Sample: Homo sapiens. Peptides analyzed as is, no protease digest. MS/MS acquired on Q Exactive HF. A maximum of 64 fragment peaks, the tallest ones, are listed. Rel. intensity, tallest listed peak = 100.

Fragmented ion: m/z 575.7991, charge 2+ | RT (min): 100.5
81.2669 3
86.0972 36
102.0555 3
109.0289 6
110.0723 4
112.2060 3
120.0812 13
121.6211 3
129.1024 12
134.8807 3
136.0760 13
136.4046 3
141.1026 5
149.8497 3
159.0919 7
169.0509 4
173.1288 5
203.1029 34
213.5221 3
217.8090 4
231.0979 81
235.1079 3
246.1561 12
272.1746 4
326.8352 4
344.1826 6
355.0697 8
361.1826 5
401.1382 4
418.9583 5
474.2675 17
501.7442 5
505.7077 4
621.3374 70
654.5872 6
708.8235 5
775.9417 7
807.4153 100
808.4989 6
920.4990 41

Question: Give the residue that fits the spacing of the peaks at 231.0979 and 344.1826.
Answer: Gap: 113.0847 | Match: leucine or isoleucine (L/I) | Residue mass: 113.0841

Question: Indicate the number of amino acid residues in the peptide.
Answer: Length: 9 residues.

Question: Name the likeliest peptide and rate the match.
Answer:
#1 TEIWFLDRA (confident)

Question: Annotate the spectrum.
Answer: 86.0972 immonium L/I, 102.0555 immonium E, 120.0812 immonium F, 159.0919 immonium W, 203.1029 a_2, 231.0979 b_2, 246.1561 y_2, 344.1826 b_3, 361.1826 y_3, 474.2675 y_4, 621.3374 y_5, 807.4153 y_6, 920.4990 y_7

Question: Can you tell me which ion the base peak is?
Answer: That peak, m/z 807.4153, is y_6: the last 6 residues (WFLDRA), charge 1+.